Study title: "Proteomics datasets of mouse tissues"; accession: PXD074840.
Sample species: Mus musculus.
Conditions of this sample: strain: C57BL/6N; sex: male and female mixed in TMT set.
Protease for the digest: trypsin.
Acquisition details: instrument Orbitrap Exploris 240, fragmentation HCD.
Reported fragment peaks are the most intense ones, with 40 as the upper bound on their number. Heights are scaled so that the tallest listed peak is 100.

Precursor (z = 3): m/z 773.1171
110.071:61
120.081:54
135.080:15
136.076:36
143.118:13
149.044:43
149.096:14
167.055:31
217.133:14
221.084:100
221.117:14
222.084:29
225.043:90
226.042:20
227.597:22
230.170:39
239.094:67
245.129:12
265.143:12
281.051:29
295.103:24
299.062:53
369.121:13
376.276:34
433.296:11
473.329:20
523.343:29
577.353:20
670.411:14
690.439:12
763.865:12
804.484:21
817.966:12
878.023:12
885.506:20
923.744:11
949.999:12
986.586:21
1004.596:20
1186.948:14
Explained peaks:
376.276: y1 +K(tmt)
523.343: y2 +F
670.411: y3 +F
885.506: y5 +SQ
577.353: b3 +(tmt)-VFT
690.439: b4 +L
804.484: b5 +N
1004.596: b7 +LS
986.586: b7-H2O
120.081: imm. F
230.170: whole tag
Proposed peptide: (tmt)-VFTLNLSAPFISQFFK(tmt)
How sure: 99%
Competing matches: nothing close
Chemical formula: C108[13C]8H175N21[15N]2O26; Calculated monoisotopic mass: 2316.3288 Da; Mass error: +0.3 ppm; Matched intensity: 26%; Cleavages seen: 8 of 15; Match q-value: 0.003; Protein match: Adenosine kinase (Adk, P55264); Residues: 208-223; Protein's organism: Mus musculus; Observed mass: 2316.329 Da